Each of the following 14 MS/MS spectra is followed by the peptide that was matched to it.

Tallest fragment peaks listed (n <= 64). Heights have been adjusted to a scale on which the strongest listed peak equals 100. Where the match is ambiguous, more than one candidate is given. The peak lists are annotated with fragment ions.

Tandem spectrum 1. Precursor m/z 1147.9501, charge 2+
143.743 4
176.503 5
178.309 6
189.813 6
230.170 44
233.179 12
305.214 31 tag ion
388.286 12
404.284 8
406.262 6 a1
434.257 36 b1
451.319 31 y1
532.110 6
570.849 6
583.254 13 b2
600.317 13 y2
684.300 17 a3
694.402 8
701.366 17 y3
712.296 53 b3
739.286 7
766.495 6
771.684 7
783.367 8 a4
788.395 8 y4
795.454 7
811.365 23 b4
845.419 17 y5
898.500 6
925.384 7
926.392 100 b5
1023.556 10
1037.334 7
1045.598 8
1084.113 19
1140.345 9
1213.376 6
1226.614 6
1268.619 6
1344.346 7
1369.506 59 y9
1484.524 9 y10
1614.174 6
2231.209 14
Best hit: [+304.2071]-EC[+45.9877]EVDPC[+45.9877]C[+45.9877]EGSTC[+45.9877]K[+304.2071]
Confidence in the match: strong
Species: Mus musculus

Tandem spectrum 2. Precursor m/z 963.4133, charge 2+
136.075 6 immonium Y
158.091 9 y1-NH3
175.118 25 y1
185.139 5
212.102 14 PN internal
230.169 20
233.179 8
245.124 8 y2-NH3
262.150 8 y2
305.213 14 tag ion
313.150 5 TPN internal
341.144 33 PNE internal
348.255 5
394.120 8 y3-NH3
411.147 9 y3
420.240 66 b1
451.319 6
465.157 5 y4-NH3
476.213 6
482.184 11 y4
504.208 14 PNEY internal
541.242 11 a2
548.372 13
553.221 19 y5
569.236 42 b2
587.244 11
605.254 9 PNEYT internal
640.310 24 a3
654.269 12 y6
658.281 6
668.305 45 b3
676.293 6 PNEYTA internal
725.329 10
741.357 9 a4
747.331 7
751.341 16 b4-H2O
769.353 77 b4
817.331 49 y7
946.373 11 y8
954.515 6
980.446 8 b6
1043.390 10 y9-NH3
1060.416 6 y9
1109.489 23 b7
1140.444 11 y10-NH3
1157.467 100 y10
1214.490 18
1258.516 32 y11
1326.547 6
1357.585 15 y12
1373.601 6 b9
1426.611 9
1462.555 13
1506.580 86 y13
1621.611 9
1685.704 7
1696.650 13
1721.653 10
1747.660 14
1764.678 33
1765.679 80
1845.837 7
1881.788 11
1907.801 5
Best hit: [+304.2071]-DC[+45.9877]VTPNEYTAAC[+45.9877]SR
Confidence in the match: strong
Species: Mus musculus

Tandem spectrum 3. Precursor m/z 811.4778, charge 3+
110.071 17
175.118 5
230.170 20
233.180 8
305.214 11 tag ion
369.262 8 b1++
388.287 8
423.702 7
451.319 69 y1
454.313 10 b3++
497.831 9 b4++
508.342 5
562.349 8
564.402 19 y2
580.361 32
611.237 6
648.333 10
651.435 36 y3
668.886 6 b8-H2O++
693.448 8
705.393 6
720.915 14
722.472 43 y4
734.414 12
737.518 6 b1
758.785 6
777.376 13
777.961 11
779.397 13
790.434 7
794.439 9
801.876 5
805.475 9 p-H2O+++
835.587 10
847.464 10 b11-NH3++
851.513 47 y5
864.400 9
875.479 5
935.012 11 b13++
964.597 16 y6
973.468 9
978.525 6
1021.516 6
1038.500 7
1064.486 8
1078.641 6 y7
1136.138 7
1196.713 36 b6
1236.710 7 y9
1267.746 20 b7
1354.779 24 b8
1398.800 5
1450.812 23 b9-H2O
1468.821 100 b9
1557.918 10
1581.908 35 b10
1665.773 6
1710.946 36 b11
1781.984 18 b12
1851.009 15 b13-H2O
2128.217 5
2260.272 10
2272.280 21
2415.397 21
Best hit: [TMTpro]-K[TMTpro]VASSDASNIEASIK[TMTpro]
Confidence in the match: very strong
Elemental formula: C87[13C]21H185N21[15N]6O34
Backbone bonds with an ion: 12 of 14
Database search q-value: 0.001
Species: Mus musculus
Residues the ladder does not order: V2-A3, S5-D6

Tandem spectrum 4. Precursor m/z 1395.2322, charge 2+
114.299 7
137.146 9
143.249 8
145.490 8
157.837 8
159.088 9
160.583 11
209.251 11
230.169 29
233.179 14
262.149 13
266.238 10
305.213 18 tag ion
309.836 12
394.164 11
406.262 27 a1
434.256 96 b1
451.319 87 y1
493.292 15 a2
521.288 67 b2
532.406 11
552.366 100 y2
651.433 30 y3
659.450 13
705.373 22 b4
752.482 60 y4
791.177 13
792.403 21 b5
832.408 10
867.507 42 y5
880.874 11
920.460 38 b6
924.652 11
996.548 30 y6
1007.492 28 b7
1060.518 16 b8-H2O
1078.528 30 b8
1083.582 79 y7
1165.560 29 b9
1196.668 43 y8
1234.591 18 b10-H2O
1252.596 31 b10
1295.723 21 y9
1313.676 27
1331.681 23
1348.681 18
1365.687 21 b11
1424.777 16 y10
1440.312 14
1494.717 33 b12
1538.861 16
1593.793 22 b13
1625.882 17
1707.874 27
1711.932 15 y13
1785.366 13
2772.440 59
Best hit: [TMTpro]-ESPSSQSASSLEVLSEDTVTK[TMTpro]
Confidence in the match: very strong
Elemental formula: C105[13C]14H199N25[15N]4O46
Backbone bonds with an ion: 19 of 20
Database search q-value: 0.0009
Species: Mus musculus
Residues the ladder does not order: P3-S4

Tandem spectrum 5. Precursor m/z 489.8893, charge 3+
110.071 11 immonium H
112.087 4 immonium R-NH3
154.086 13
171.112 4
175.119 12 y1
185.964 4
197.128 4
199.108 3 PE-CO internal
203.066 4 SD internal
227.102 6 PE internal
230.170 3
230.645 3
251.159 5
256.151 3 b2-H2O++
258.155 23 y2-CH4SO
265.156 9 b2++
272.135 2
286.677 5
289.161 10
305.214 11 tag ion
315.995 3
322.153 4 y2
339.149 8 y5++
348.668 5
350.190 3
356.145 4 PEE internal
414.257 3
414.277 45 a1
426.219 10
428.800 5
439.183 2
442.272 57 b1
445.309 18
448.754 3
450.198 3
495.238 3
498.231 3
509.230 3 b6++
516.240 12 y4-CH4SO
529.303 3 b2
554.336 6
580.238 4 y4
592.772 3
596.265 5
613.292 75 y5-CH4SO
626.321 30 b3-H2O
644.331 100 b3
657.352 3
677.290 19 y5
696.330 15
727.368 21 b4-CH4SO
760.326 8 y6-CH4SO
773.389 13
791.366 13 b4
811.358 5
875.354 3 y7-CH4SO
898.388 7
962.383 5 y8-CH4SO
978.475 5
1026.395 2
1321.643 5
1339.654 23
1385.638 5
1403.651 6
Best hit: [TMTpro]-HSDM[Oxidation]PEEM[Oxidation]R
Confidence in the match: very strong
Elemental formula: C52[13C]7H95N15[15N]2O22S2
Backbone bonds with an ion: 8 of 8
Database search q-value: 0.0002
Species: Mus musculus
Residues the ladder does not order: none

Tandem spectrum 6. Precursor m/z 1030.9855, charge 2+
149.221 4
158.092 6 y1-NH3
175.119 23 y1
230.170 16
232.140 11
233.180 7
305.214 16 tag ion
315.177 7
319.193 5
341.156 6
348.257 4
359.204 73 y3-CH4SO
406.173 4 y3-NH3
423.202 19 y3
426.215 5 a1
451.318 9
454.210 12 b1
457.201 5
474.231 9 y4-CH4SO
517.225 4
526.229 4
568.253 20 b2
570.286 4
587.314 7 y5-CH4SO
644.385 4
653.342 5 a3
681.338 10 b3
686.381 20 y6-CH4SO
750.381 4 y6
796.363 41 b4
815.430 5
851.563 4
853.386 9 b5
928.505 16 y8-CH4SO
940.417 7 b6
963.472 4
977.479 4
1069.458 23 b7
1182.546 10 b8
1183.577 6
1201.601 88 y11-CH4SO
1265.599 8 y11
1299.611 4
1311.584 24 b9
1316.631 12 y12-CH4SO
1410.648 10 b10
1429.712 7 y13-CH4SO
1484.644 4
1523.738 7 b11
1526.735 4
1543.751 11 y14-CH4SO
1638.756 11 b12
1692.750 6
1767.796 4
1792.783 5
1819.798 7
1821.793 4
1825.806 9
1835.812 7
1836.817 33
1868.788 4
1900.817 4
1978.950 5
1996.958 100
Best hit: [+304.2071]-C[+45.9877]NLDGSELEVIDTM[+15.9949]R
Confidence in the match: strong
Species: Mus musculus

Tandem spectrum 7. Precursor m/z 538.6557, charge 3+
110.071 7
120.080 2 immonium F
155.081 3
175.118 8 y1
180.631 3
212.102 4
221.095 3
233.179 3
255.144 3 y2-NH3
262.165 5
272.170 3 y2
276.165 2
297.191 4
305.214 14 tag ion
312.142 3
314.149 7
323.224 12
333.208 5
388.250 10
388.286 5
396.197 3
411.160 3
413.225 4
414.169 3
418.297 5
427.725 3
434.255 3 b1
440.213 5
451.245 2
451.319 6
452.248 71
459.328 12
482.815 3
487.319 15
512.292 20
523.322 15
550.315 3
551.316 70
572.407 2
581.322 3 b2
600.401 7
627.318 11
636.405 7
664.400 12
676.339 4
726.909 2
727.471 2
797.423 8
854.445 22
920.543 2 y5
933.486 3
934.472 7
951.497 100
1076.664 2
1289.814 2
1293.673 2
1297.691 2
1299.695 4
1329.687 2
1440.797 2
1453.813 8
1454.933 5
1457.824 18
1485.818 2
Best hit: [TMTpro]-EFLSEK[TMTpro]PR
Confidence in the match: strong
Elemental formula: C61[13C]14H122N14[15N]4O20
Backbone bonds with an ion: 5 of 7
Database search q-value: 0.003
Species: Mus musculus
Residues the ladder does not order: S4-K6

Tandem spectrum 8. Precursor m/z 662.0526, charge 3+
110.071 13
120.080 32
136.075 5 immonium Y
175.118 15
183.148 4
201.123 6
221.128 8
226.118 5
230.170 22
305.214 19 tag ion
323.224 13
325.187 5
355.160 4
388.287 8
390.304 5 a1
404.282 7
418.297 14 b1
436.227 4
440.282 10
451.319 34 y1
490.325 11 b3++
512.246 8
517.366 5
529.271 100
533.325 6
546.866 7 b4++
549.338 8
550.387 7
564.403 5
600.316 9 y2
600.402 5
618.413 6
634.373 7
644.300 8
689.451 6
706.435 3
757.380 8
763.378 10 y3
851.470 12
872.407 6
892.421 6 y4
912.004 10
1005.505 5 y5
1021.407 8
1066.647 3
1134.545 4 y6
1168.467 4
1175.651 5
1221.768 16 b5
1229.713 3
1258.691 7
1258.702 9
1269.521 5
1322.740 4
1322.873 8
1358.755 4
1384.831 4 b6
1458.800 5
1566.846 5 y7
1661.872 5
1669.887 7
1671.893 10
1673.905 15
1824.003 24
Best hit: [+304.2071]-LK[+304.2071]ELEYC[+45.9877]K[+304.2071]
Confidence in the match: strong
Species: Mus musculus

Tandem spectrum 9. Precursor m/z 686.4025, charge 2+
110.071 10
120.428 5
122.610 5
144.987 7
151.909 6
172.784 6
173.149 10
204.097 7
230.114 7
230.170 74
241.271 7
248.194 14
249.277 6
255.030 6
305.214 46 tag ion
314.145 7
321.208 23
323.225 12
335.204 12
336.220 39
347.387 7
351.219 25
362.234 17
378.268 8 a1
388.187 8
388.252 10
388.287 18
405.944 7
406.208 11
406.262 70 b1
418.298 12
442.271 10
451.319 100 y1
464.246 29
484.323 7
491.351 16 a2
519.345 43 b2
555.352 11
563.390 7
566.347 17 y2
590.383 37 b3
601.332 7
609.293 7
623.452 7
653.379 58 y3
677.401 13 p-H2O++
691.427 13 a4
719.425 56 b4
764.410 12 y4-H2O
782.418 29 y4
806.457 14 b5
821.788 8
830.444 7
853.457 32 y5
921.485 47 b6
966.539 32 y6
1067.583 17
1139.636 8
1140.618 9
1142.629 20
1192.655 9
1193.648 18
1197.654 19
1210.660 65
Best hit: [TMTpro]-TLAESDK[TMTpro]
Confidence in the match: very strong
Elemental formula: C47[13C]14H104N10[15N]4O20
Backbone bonds with an ion: 6 of 6
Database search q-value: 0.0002
Species: Mus musculus
Residues the ladder does not order: none

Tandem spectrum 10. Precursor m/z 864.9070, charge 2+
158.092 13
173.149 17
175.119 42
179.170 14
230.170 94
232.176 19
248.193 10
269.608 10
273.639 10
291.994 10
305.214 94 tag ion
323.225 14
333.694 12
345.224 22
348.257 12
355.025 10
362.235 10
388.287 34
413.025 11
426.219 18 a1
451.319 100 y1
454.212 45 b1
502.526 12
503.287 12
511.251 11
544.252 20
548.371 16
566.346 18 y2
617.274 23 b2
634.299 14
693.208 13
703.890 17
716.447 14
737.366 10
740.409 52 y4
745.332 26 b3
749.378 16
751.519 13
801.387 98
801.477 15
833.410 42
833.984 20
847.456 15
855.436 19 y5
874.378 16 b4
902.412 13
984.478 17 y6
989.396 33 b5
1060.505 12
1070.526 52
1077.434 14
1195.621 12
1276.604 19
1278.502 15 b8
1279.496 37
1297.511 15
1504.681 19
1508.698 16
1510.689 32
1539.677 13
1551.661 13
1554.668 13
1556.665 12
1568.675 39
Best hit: [+304.2071]-C[+45.9877]YQEDSSDK[+304.2071]
Confidence in the match: strong
Species: Mus musculus

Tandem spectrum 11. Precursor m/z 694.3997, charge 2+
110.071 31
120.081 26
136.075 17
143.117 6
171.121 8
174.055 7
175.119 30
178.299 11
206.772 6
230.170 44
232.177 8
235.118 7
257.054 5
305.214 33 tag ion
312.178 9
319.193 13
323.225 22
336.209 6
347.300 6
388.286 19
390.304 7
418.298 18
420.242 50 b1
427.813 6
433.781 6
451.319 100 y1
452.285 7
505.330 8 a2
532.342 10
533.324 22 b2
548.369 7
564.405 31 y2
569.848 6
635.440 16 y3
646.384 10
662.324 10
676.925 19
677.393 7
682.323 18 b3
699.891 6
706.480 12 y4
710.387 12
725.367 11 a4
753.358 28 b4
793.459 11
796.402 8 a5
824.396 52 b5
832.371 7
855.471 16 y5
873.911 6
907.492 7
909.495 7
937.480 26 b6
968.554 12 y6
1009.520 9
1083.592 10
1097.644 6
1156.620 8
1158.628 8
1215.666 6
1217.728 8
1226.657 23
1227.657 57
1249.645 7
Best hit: [+304.2071]-DIC[+45.9877]AALK[+304.2071]
Confidence in the match: strong
Species: Mus musculus

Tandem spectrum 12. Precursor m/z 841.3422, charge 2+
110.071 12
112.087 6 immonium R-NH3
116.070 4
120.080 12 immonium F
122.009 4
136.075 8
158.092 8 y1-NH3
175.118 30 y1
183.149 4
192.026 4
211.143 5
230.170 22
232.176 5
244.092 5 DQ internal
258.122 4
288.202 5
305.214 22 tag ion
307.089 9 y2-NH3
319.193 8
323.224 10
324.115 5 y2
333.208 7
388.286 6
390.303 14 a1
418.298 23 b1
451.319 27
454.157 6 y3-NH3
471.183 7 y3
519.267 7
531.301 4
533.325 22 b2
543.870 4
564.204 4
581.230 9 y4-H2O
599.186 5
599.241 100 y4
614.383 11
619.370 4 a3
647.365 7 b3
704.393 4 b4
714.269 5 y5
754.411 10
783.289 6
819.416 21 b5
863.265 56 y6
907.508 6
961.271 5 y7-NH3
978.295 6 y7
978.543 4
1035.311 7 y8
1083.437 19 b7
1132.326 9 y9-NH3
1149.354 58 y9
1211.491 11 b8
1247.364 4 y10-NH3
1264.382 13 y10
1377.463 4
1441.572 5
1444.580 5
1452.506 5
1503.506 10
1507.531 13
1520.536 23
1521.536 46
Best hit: [+304.2071]-LDNGDC[+45.9877]DQFC[+45.9877]R
Confidence in the match: strong
Species: Mus musculus

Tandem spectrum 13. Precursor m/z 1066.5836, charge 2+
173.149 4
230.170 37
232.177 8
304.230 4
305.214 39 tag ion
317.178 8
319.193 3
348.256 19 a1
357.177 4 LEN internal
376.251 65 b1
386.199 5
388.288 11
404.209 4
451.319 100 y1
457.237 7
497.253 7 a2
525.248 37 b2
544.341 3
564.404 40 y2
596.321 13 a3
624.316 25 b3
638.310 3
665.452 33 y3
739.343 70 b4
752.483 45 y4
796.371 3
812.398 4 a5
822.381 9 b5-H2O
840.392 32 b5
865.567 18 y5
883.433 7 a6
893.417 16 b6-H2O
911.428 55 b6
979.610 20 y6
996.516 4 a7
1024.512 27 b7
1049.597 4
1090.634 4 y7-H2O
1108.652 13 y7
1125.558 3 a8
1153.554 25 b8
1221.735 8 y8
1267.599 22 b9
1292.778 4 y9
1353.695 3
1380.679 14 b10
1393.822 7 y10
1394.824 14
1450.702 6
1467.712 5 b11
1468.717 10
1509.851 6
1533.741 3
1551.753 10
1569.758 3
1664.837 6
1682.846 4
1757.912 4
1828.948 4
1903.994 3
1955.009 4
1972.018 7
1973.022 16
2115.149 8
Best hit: [+304.2071]-AC[+45.9877]VDTALENLSTLK[+304.2071]
Confidence in the match: strong
Species: Mus musculus

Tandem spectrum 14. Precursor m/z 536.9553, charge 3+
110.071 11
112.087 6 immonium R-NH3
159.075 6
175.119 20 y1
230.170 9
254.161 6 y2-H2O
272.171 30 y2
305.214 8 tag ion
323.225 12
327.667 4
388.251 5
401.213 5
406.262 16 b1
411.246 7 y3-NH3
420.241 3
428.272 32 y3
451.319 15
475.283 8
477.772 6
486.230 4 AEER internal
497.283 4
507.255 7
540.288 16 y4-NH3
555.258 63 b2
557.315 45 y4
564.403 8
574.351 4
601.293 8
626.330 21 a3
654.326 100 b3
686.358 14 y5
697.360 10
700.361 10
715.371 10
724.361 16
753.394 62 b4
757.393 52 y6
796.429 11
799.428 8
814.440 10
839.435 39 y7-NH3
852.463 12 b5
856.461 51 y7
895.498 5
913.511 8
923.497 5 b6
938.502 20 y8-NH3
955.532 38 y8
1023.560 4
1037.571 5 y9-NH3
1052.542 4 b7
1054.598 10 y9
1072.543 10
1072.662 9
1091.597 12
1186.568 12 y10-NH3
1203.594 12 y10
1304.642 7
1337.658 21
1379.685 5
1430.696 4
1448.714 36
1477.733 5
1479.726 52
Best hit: [+304.2071]-TC[+45.9877]VVVAEERPR
Confidence in the match: strong

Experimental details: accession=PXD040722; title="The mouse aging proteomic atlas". Species sampled: Mus musculus. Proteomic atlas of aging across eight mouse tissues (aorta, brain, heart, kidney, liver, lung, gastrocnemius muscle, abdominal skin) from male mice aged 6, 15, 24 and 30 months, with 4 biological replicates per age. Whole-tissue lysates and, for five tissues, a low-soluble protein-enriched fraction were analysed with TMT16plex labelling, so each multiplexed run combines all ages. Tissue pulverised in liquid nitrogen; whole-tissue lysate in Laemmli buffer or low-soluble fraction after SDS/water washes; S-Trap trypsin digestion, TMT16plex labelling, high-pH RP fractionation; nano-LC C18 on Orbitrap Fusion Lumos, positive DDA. Digested with trypsin. Mass spectrometer used: Orbitrap Fusion Lumos.